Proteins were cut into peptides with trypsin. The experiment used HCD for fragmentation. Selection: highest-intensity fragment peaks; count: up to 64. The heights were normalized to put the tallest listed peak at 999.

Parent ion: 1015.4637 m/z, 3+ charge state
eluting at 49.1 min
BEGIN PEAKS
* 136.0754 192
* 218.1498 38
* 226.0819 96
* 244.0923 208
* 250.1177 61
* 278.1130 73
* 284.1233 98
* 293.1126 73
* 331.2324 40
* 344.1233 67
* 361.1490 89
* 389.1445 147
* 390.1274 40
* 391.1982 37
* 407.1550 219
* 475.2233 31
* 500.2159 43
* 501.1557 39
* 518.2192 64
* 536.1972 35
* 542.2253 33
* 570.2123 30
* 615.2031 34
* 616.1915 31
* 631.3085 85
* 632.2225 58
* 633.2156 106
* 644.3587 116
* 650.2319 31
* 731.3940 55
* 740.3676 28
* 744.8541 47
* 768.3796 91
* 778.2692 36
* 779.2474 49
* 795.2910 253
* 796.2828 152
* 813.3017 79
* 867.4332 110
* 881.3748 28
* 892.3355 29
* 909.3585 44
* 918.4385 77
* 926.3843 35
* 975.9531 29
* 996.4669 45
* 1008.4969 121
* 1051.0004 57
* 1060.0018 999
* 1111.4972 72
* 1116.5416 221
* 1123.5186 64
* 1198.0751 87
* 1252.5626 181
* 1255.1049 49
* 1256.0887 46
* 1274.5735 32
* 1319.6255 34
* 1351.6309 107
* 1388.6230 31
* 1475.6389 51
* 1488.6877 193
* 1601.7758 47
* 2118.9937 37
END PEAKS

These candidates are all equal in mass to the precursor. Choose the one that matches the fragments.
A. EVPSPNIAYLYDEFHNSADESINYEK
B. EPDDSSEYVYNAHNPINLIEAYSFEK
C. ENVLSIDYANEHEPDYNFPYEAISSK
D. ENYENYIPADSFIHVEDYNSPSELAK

Answer: D
Matched fragment ions of the b and y series: 0 for A, 0 for B, 2 for C and 25 for D.

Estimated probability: 99%
Ions assigned: 218.1498 is y2, 331.2324 is y3, 644.3587 is y6, 731.3940 is y7, 1008.4969 is y9, 1123.5186 is y10, 1252.5626 is y11, 1351.6309 is y12, 1488.6877 is y13, 744.8541 is y13++, 1601.7758 is y14, 918.4385 is y16++, 975.9531 is y17++, 2118.9937 is y19, 1060.0018 is y19++, 1116.5416 is y20++, 1198.0751 is y21++, 1255.1049 is y22++, 1319.6255 is y23++, 244.0923 is b2, 407.1550 is b3, 536.1972 is b4, 650.2319 is b5, 813.3017 is b6, 926.3843 is b7, 1051.0004 is y19-H2O++, 226.0819 is b2-H2O, 389.1445 is b3-H2O, 390.1274 is b3-NH3, 632.2225 is b5-H2O, 633.2156 is b5-NH3, 795.2910 is b6-H2O, 796.2828 is b6-NH3, 909.3585 is b7-NH3, 250.1177 is internal-NY-CO, 278.1130 is internal-NY, 284.1233 is internal-PAD, 293.1126 is internal-YE, 391.1982 is internal-NYI, 518.2192 is internal-PADSF, 631.3085 is internal-PADSFI, 136.0754 is immonium Y